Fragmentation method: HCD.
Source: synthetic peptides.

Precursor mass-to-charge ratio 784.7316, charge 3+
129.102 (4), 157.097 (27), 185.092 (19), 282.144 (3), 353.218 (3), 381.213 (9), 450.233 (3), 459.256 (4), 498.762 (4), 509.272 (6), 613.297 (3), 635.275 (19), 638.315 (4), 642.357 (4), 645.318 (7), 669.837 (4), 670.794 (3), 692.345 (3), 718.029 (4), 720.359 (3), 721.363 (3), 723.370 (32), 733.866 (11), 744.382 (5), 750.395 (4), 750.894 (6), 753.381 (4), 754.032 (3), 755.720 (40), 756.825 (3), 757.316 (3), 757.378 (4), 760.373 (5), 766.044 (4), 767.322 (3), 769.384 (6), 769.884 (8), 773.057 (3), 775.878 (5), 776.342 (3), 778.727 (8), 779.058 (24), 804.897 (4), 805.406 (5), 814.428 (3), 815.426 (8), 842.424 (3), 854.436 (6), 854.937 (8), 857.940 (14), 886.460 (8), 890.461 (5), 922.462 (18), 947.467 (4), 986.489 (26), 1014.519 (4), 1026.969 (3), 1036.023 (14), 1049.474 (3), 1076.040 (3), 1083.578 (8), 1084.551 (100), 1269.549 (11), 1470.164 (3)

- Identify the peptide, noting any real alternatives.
  SPPVQESQSERLQAAVADSAGPK
Probability: 0.99
Could also be: nothing close

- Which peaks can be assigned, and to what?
  459.256 y5
645.318 y7 +AD
744.382 y8 +V
815.426 y9 +A
886.460 y10 +A
1014.519 y11 +Q
642.357 y13^2 +RL
750.395 y15^2 +SE
814.428 y16^2 +Q
857.940 y17^2 +S
922.462 y18^2 +E
986.489 y19^2 +Q
1036.023 y20^2 +V
1084.551 y21^2 +P
723.370 y21^3
755.720 y22^3 +P
185.092 b2 +SP
282.144 b3 +P
381.213 b4 +V
509.272 b5 +Q
638.315 b6 +E
613.297 b11^2
669.837 b12^2 +L
733.866 b13^2 +Q
769.384 b14^2 +A
804.897 b15^2 +A
854.436 b16^2 +V
947.467 b18^2 +AD
129.102 y1-18
498.762 y11-18^2
1076.040 y21-17^2
760.373 b14-18^2
157.097 a2
353.218 a4
778.727 p-18^3
779.058 p-17^3
750.894 y15^2 isotope
769.884 b14^2 isotope
805.406 b15^2 isotope
854.937 b16^2 isotope